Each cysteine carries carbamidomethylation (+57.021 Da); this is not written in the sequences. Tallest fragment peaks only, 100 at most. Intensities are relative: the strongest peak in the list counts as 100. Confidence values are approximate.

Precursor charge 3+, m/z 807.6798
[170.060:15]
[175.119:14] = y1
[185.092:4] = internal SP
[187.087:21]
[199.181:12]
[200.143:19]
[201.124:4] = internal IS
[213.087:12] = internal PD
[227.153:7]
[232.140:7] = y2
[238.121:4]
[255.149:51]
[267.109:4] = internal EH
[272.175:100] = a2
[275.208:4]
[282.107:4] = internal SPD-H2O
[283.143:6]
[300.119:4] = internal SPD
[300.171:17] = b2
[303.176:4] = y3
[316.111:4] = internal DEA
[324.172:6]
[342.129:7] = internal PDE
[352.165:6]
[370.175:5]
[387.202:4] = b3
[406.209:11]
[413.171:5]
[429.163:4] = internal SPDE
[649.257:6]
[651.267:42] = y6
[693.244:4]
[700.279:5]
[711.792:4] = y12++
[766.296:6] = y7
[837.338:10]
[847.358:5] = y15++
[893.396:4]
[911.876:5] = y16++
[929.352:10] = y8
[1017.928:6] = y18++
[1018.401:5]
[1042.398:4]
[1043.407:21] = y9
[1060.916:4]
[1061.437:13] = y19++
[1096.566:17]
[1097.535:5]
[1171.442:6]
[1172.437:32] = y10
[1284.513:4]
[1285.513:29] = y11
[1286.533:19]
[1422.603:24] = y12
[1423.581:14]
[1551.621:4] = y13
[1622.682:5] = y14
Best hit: WISPDEAAEHLENYDGCMAGR (99%)
Monoisotopic mass: 2420.0161 Da | Precursor mass error: +0.6 ppm | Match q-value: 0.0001 | From protein: phosphoenolpyruvate carboxykinase (GTP) (DPMN_174514, A0A9D4E6I1) | Residues: 135-155 | Order not fixed by the main ion series: W1-I2, P4-D5, G16-M18

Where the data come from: Biological source: Dreissena polymorpha. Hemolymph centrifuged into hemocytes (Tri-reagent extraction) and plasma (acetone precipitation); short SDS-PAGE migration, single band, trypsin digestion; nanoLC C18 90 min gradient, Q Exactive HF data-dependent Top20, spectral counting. Peptides were produced with trypsin as the protease. MS used: Q Exactive HF.